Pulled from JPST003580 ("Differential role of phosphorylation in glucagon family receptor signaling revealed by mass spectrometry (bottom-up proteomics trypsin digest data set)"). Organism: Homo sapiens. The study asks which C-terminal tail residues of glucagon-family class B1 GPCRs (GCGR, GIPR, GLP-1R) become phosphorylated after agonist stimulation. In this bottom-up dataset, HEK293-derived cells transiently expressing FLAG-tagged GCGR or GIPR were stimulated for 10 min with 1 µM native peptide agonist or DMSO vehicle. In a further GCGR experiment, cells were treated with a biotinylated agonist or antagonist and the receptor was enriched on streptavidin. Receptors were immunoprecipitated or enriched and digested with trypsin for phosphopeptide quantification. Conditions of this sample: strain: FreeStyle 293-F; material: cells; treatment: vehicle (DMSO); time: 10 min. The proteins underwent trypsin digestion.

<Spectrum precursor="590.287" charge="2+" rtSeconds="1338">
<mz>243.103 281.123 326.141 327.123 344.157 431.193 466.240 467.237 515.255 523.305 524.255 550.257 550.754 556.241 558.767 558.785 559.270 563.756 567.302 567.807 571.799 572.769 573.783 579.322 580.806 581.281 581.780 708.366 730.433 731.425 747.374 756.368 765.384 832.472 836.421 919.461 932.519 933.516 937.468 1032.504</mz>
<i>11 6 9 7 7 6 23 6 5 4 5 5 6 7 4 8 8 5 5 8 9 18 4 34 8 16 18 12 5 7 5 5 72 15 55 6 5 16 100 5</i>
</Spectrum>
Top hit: [Carbamidomethyl]-GQTAGELYQR
Probability: 70%
Fragment assignments:
326.141	b3-18
344.157	b3
466.240	y3
579.322	y4
581.281	precursor-18^2
581.780	precursor-17^2
708.366	y5
747.374	y6-18
765.384	y6
836.421	y7
919.461	y8-18
937.468	y8